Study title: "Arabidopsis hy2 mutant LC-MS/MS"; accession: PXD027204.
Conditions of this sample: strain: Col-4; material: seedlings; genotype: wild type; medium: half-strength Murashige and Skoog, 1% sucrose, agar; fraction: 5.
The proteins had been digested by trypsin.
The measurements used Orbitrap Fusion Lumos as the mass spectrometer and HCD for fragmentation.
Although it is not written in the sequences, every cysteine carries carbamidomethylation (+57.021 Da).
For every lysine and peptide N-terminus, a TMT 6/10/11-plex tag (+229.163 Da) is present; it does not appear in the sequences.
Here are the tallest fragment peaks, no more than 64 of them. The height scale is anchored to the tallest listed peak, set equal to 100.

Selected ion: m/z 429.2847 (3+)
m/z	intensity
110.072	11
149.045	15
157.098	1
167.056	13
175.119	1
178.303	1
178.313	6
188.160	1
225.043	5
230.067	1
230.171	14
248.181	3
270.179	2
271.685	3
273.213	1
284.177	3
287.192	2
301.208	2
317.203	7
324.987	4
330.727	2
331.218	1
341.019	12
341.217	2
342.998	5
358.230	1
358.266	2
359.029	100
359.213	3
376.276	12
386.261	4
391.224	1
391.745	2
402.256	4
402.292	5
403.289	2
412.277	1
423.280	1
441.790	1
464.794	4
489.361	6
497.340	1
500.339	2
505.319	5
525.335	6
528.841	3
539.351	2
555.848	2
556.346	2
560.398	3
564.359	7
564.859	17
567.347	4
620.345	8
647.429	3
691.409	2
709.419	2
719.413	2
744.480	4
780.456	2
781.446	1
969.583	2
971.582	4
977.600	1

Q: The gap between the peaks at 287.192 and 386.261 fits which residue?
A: The spacing comes out at 99.069. That corresponds to valine (V), residue mass 99.068.

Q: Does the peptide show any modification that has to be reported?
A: Modifications to report: none.

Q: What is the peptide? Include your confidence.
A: GVRPSALK
Probability correct: 0.95
Other possibilities: GVRPSAIK (confidence 0.05)

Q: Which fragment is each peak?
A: whole tag (230.171), b3++ (271.685), b1 (287.192), a2 (358.266), y1 (376.276), b2 (386.261), precursor-H2O+++ (423.280), y6-H2O++ (441.790), y2 (489.361), b3-NH3 (525.335), y3 (560.398), y4 (647.429), b5-NH3 (709.419), y5 (744.480), b6-NH3 (780.456)

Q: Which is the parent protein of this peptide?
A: Beta-glucosidase 21 (BGLU21, Q9C525), residues 513 to 520 (not unique: other genes encoding it, 10).

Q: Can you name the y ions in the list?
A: y1, y2, y3, y4 and y5.

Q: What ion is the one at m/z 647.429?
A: What appears at m/z 647.429 is y4, namely the last 4 residues (SALK), charge 1+.